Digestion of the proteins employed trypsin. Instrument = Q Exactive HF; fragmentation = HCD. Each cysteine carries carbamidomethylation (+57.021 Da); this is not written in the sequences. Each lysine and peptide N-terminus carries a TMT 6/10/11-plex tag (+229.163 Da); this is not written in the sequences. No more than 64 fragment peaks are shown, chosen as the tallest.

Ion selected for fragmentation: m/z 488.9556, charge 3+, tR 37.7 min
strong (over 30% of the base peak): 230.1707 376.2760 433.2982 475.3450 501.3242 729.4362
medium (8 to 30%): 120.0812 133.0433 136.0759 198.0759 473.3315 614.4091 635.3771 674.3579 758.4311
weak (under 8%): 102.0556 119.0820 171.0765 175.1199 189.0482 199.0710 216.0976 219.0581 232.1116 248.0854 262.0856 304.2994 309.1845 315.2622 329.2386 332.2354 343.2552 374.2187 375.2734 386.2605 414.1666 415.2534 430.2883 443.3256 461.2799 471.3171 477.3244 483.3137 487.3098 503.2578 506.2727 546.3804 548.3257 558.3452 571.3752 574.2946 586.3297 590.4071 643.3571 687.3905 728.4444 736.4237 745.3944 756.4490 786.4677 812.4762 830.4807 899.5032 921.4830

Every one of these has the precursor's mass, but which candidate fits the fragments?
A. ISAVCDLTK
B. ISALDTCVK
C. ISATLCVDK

ISALDTCVK, option B.

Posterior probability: 0.99
Peak labels:
  376.2760 y_1
  475.3450 y_2
  230.1707 whole tag
  729.4362 b_5
  501.3242 b_3
  614.4091 b_4
  133.0433 imm C(cam)
  635.3771 y_3
  473.3315 a_3
  430.2883 b_2
  343.2552 b_1
  812.4762 b_6-H2O
  830.4807 b_6
  262.0856 internal TC
  315.2622 a_1
  736.4237 y_4
  483.3137 b_3-H2O